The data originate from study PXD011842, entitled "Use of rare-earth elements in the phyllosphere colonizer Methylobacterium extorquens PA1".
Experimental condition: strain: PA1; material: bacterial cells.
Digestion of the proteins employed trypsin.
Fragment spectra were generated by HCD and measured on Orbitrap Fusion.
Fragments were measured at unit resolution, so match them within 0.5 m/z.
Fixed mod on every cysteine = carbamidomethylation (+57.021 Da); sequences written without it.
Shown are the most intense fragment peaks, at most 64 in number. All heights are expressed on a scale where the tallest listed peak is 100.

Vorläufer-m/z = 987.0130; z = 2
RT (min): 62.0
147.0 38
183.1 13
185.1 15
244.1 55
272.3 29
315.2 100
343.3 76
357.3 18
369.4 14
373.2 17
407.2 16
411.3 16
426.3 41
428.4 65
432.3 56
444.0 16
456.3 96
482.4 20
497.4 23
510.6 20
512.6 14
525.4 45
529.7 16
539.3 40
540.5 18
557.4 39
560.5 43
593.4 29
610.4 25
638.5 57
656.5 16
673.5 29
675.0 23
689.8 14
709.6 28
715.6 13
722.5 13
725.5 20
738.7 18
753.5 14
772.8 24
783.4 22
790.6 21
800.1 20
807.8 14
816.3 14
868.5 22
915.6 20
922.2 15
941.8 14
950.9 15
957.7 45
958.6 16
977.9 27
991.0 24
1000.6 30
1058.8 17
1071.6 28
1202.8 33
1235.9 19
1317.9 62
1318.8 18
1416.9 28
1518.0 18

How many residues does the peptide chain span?
Residue count: 20.

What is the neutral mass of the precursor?
First m/z − 1.00728, then × 2: 1972.011 Da.

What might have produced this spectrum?
AGDVITVDGSTGQVIQGEVK 99%

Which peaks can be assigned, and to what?
147.0 -> y1, 244.1 -> b3, 315.2 -> a4, 343.3 -> b4, 357.3 -> y3-H2O, 428.4 -> a5, 432.3 -> y4, 456.3 -> b5, 539.3 -> b6-H2O, 557.4 -> b6, 560.5 -> y5, 638.5 -> b7-H2O, 656.5 -> b7, 673.5 -> y6, 753.5 -> b8-H2O, 772.8 -> y7, 816.3 -> y16^2, 915.6 -> b10, 957.7 -> y9, 958.6 -> y9+i, 977.9 -> precursor-H2O^2, 1058.8 -> y10, 1202.8 -> y12, 1317.9 -> y13, 1318.8 -> y13+i, 1416.9 -> y14, 1518.0 -> y15

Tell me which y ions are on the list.
y1, y4, y5, y6, y7, y9, y10, y12, y13, y14, y15 and y16.

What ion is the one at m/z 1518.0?
m/z 1518.0 is labelled y15, which refers to the last 15 residues (TVDGSTGQVIQGEVK), charge 1+.

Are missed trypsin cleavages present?
Zero missed sites.